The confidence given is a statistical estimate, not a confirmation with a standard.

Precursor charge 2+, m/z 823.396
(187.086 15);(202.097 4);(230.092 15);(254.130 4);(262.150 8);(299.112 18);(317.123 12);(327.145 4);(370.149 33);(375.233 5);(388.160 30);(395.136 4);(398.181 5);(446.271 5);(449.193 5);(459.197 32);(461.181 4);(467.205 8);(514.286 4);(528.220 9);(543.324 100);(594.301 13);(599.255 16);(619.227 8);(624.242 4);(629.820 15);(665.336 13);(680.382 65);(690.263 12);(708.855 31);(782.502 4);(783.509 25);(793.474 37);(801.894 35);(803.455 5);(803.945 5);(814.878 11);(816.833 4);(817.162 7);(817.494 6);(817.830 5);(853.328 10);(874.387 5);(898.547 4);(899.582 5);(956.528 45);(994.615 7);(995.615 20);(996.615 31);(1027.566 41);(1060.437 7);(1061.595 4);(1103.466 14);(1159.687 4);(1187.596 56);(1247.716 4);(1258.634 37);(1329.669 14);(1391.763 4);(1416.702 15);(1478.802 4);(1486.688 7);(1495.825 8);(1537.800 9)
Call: (carb)-WSAAC(cam)AYLHPALSR 99%
Chemical formula: C73H108N22O20S
Monoisotopic mass: 1644.7831 Da
Measured neutral mass: 1644.777 Da
Assigned peaks: 202.097 [a1+] | 230.092 [b1+] | 262.150 [y2+] | 299.112 [b2-H2O+] | 317.123 [b2+] | 370.149 [b3-H2O+] | 375.233 [y3+] | 388.160 [b3+] | 395.136 [int C(cam)AY] | 446.271 [y4+] | 459.197 [b4+] | 514.286 [y9++] | 543.324 [y5+] | 594.301 [y10++] | 619.227 [b5+] | 629.820 [y11++] | 665.336 [y12++] | 680.382 [y6+] | 690.263 [b6+] | 708.855 [y13++] | 814.878 [precursor-NH3++] | 853.328 [b7+] | 956.528 [y8+] | 1027.566 [y9+] | 1103.466 [b9+] | 1187.596 [y10+] | 1258.634 [y11+] | 1329.669 [y12+] | 1416.702 [y13+]

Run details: The sample was taken from Homo sapiens. Conditions of this sample: strain: BT-474; material: cultured breast cancer cells; extract: full proteome, hydrophilic strong anion exchange fractionation; fraction: 3. Cleaved with trypsin. Note that fragmentation was by HCD.